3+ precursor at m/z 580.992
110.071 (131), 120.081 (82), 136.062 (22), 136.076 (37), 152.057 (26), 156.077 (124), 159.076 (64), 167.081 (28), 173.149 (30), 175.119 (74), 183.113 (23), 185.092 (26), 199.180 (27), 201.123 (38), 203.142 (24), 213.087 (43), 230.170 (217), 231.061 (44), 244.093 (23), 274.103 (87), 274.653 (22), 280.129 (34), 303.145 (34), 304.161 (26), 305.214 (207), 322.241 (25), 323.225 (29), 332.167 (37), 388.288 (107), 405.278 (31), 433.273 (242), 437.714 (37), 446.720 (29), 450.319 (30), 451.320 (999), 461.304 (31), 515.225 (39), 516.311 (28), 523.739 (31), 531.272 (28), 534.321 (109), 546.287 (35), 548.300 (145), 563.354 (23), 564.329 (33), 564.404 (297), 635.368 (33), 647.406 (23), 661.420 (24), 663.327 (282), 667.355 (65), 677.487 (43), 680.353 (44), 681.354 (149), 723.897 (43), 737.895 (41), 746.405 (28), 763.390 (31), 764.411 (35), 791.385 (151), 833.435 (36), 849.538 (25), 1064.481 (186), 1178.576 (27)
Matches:
- (tmtpro)-QDDQTGDLIK(tmtpro) [99%]
PTMs: a TMTpro tag on the N-terminus and a TMTpro tag on K10
Calculated monoisotopic mass: 1739.9551 Da
Bonds covered: 8 of 9
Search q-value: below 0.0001
Protein match: eIF-2-alpha kinase GCN2 (EIF2AK4, Q9P2K8)
Residues: 882-891
Organism: Homo sapiens
Assignments: int. TG (159.08), int. DD (231.06), int. DQ (244.09), int. TGD (274.10), tag ion (305.21), a1 (405.28), b1 (433.27), y1 (451.32), b2-NH3 (531.27), b2 (548.30), y2 (564.40), b3 (663.33), y3 (677.49), a4 (763.39), b4 (791.39), y5 (849.54), b7 (1064.48)
Probably mixed in: (tmtpro)-TGTAEM(ox)SSILEER, 3+, precursor 581.96. Ions: y1 (175.12), y2 (304.16), y4 (546.29), b3 (564.33), b4 (635.37), y6 (746.41), b5 (764.41), y7 (833.44)

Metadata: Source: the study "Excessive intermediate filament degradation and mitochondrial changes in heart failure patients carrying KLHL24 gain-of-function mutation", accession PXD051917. Sample from Homo sapiens. Peptides were produced with trypsin as the protease. Acquisition details: instrument Orbitrap Exploris 480, fragmentation HCD.